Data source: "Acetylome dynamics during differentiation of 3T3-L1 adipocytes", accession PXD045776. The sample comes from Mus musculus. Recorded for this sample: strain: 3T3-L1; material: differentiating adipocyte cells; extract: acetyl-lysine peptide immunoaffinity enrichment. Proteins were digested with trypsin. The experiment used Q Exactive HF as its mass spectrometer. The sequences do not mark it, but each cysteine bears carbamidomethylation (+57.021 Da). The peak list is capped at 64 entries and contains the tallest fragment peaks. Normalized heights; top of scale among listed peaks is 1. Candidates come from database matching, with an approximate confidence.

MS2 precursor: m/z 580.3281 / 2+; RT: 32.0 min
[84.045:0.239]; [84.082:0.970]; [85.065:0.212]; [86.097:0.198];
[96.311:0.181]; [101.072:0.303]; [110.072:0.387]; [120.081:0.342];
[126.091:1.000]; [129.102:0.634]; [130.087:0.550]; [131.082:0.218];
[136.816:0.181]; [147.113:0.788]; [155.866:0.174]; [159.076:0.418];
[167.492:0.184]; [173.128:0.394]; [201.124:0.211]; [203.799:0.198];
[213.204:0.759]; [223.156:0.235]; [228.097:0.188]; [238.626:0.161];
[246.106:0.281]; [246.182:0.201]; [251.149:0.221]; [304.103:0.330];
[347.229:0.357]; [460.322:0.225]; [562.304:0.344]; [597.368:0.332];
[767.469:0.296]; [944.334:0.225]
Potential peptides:
- TGSFK[Acetyl]HLTVK: 0.99
PTMs: acetylation on K5; Formula: C53H86N14O15; Calculated mass: 1158.6397 Da; Precursor error: +1.7 ppm; Share of listed intensity explained: 71%; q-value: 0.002; Neutral mass: 1158.642 Da; Order taken from the database: T1-G2
Assigned peaks:
147.113  y1
246.182  y2
347.229  y3
460.322  y4
597.368  y5
767.469  y6
159.076  b2
246.106  b3
129.102  y1-H2O
130.087  y1-NH3
228.097  b3-H2O
131.082  a2
173.128  internal-TV-CO
201.124  internal-TV
223.156  internal-HL-CO
251.149  internal-HL
84.082  Imm-K-NH3
86.097  Imm-L/I
110.072  Imm-H
120.081  Imm-F
126.091  Imm-K(ac)-NH3